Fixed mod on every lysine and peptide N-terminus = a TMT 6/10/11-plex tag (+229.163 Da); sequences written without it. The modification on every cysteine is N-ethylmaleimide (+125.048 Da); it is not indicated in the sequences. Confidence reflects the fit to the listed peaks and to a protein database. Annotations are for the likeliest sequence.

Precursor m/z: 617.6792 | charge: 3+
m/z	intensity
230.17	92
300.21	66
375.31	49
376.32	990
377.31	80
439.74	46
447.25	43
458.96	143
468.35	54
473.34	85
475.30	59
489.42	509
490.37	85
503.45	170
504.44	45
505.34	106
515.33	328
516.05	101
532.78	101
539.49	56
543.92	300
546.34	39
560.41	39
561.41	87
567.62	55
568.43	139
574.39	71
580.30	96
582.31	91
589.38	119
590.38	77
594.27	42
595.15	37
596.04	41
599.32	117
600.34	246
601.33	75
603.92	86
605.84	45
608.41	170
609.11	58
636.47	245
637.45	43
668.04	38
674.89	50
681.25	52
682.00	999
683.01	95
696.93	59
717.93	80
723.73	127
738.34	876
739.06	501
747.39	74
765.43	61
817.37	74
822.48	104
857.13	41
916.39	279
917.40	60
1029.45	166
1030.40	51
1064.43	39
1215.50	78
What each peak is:
ion	m/z
y_1	376.32
y_2	489.42
y_3	636.47
y_4	765.43
y_5	822.48
y_6(2+)	468.35
y_8(2+)	567.62
b_2	589.38
b_4	817.37
b_5	916.39
b_5(2+)	458.96
b_6	1029.45
b_6(2+)	515.33
b_7(2+)	543.92
b_8	1215.50
b_8(2+)	608.41
b_9(2+)	682.00
b_10(2+)	738.34
b_8-H2O(2+)	599.32
a_2	561.41
y_1 iso1	377.31
y_2 iso1	490.37
y_3 iso1	637.45
b_5 iso1	917.40
b_6 iso1	1030.40
Potential peptides:
- MCEVVLGEFLK 0.99
Mods: only the fixed ones | Precursor mass error: +3.8 ppm | Matched intensity: 64% | Bonds covered: 9 of 10 | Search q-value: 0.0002 | Organism: Mus musculus | Precursor neutral mass: 1850.016 Da | Order not fixed by the main ion series: M1-C2

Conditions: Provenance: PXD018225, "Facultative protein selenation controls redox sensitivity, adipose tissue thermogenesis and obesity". Sample organism: Mus musculus. Proteins were proteolysed with trypsin. MS instrument: LTQ Orbitrap Velos | fragmentation: CID. Fragment m/z values are accurate only to about 0.5.